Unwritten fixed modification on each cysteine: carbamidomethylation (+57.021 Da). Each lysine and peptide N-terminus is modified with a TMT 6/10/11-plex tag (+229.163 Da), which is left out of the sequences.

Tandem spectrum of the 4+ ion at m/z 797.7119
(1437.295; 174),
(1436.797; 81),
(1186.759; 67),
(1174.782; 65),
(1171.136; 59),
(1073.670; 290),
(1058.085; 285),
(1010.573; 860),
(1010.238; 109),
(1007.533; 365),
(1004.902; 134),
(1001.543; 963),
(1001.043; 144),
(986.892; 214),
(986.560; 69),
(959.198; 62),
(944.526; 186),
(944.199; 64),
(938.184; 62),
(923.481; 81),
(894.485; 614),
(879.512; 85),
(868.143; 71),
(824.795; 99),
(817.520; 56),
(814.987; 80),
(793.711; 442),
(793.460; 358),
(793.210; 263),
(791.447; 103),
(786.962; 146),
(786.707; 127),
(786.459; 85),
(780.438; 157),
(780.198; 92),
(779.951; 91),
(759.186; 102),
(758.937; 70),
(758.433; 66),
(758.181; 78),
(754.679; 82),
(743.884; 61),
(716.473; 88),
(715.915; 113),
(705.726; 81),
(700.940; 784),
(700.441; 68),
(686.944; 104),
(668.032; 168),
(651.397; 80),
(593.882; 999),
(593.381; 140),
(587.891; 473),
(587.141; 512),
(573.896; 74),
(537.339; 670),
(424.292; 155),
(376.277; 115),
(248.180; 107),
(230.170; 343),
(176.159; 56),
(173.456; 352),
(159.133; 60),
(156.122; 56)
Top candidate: KETKPEPMEEDLPENKK, near certain
Formula: C127[13C]20H244N27[15N]5O42S | Calculated mass: 3186.8184 Da | Share of listed intensity explained: 63% | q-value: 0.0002 | Protein: Stress-induced-phosphoprotein 1 (STIP1, P31948) | Residues: 207-223 | Precursor neutral mass: 3186.818 Da | Stretches of unproven order: K1-E2, P5-E6, P7-M8, P13-E14, N15-K16
Matched peaks: 230.170 -> cleaved tag | 376.277 -> y1 | 424.292 -> y3^2 | 537.339 -> y5^2 | 587.891 -> b4^2 | 593.882 -> y6^2 | 651.397 -> y7^2 | 668.032 -> b11^3 | 700.940 -> b6^2 | 705.726 -> b12^3 | 715.915 -> y8^2 | 716.473 -> b2 | 780.438 -> y9^2 | 793.210 -> precursor-H2O^4 | 793.460 -> precursor-NH3^4 | 793.711 -> precursor-NH3^4+i | 814.987 -> b8^2 | 817.520 -> b3 | 824.795 -> y15^3 | 879.512 -> b9^2 | 894.485 -> y11^2 | 938.184 -> b16^3 | 1001.543 -> b11^2 | 1007.533 -> y13^2 | 1058.085 -> b12^2 | 1073.670 -> y5 | 1171.136 -> b14^2 | 1174.782 -> b4 | 1186.759 -> y6

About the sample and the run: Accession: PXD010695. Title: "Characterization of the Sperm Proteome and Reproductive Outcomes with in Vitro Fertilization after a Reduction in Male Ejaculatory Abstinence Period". The sample was taken from Homo sapiens. Recorded for this sample: material: sperm from semen; clinical group: normal. Proteins were digested with trypsin. MS instrument: Orbitrap Fusion | fragmentation: HCD.